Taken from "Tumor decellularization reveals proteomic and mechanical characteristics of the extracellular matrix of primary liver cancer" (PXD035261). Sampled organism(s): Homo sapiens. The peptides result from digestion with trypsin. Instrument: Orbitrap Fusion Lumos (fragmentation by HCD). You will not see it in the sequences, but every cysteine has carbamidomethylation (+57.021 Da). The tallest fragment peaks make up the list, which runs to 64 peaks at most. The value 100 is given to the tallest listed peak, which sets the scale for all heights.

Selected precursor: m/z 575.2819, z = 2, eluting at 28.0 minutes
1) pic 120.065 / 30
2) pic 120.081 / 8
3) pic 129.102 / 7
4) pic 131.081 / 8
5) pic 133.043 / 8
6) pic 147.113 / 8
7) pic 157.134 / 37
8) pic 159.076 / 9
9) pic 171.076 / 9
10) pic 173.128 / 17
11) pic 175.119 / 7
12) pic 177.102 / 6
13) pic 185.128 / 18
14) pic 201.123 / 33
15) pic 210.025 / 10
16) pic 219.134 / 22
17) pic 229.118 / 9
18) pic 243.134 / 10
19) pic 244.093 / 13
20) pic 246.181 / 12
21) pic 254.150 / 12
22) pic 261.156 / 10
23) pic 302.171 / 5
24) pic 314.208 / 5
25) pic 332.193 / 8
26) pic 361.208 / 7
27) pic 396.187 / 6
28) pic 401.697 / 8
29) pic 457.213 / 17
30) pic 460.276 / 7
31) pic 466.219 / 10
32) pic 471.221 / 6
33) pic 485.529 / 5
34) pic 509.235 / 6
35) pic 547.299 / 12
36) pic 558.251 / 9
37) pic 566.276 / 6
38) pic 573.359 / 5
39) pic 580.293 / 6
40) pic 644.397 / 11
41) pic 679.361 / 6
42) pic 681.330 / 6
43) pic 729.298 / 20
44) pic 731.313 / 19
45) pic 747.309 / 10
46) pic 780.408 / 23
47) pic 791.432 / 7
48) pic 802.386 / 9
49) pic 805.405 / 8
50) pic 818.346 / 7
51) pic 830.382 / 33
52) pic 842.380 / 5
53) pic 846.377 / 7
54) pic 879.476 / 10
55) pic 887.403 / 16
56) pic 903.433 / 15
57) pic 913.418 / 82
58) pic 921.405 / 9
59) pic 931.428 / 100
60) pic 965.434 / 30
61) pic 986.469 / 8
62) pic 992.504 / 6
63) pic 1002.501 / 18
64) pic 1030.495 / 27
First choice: ALCDRDVTVT
Confidence: almost certain, 99%
Chemical formula: C46H80N14O18S; Theoretical neutral mass: 1148.5496 Da; Precursor mass error: -0.3 ppm; Bond coverage: 6 of 9; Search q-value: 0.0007; Species: Homo sapiens; Neutral mass: 1148.549 Da; Residues the ladder does not order: A1-L2, D4-D6
Peak labels:
mz,ion
120.07,y1+
219.13,y2+
805.41,y7+
965.43,y8+
185.13,b2+
731.31,b6+
830.38,b7+
931.43,b8+
466.22,b8++
1030.50,b9+
201.12,y2-H2O+
302.17,y3-H2O+
913.42,b8-H2O+
457.21,b8-H2O++
157.13,a2+
802.39,a7+
903.43,a8+
1002.50,a9+
566.28,prec-H2O++
133.04,immonium C(cam)